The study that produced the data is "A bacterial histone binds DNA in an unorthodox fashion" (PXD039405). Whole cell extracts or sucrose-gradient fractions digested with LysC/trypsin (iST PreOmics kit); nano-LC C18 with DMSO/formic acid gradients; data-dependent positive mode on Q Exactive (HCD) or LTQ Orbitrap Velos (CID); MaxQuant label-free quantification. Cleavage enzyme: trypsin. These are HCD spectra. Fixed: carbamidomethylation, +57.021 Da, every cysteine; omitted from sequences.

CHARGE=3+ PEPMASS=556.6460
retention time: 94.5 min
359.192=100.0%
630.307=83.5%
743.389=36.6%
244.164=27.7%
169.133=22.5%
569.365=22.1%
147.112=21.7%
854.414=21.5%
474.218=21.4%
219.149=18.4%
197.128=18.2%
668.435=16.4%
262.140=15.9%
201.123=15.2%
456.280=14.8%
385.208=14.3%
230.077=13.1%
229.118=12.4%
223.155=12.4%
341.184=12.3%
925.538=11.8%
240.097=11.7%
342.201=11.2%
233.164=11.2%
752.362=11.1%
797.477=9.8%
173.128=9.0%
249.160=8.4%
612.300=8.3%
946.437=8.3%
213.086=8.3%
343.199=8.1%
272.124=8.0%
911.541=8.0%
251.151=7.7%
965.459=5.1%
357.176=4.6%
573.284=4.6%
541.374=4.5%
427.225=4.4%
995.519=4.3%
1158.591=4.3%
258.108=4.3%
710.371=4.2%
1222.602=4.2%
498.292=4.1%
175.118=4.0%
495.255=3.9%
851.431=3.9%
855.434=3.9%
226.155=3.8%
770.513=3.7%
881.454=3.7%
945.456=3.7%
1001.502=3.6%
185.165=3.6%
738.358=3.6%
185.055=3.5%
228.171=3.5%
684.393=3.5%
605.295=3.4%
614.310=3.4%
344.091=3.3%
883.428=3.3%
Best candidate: VKDIIVEQLGVDPDK
Probability correct: 99%
Also possible: -
Modifications: none; Formula: C74H126N18O25; Calculated mass: 1666.9142 Da; Cleavages seen: 13 of 14; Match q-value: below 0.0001; Protein: Acyl carrier protein (acpP, Q6MLJ8); Organism: Bdellovibrio bacteriovorus; Stretches of unproven order: V1-K2
Peak identities:
147.112: y1
262.140: y2
359.192: y3
474.218: y4
573.284: y5
630.307: y6
743.389: y7
228.171: b2
343.199: b3
456.280: b4
569.365: b5
668.435: b6
797.477: b7
925.538: b8
341.184: y3-H2O
612.300: y6-H2O
854.414: y8-NH3
427.225: y8-H2O 2+
541.374: a5
201.123: int. DI-CO
213.086: int. DP
229.118: int. DI
240.097: int. EQ-H2O
258.108: int. EQ
272.124: int. GVD
342.201: int. DII
357.176: int. VEQ
385.208: int. LGVD